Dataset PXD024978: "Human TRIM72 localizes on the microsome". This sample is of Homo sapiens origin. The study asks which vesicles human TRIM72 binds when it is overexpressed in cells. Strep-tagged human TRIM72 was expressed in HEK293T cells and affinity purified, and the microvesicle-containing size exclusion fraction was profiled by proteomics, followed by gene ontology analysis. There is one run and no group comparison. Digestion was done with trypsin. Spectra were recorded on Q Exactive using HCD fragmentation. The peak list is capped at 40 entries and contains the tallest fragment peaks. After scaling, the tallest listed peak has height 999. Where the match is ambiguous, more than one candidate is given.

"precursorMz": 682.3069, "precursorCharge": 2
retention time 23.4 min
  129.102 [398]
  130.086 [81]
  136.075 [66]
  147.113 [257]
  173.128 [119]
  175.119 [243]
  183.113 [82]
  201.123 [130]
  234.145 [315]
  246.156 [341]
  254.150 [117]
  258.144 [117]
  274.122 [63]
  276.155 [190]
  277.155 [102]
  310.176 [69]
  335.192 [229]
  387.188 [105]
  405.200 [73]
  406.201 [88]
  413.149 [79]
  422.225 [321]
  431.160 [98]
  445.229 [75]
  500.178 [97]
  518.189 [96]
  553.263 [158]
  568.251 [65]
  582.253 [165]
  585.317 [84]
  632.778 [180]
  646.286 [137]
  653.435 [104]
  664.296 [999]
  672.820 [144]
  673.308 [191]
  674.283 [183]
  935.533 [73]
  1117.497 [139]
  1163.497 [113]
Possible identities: {"VTASDKYC[+57.0215]YEK": "very likely, 90%"}
Modified residues: carbamidomethylation on C8; Formula: C59H90N14O21S; Explained intensity: 33%; Protein's organism: Homo sapiens; Stretches of unproven order: A3-Y9
Annotation:
  129.102 [398] "y1-H2O"
  130.086 [81] "y1-NH3"
  136.075 [66] "imm. Y"
  147.113 [257] "y1"
  173.128 [119] "a2"
  175.119 [243] "n/a"
  183.113 [82] "b2-H2O"
  201.123 [130] "b2"
  234.145 [315] "n/a"
  246.156 [341] "n/a"
  254.150 [117] "b3-H2O"
  258.144 [117] "y2-H2O"
  274.122 [63] "n/a"
  276.155 [190] "y2"
  277.155 [102] "n/a"
  310.176 [69] "n/a"
  335.192 [229] "n/a"
  387.188 [105] "n/a"
  405.200 [73] "n/a"
  406.201 [88] "n/a"
  413.149 [79] "n/a"
  422.225 [321] "n/a"
  431.160 [98] "n/a"
  445.229 [75] "n/a"
  500.178 [97] "n/a"
  518.189 [96] "n/a"
  553.263 [158] "n/a"
  568.251 [65] "n/a"
  582.253 [165] "y9^2+"
  585.317 [84] "n/a"
  632.778 [180] "y10^2+"
  646.286 [137] "n/a"
  653.435 [104] "n/a"
  664.296 [999] "n/a"
  672.820 [144] "n/a"
  673.308 [191] "parent-H2O^2+"
  674.283 [183] "n/a"
  935.533 [73] "n/a"
  1117.497 [139] "n/a"
  1163.497 [113] "y9"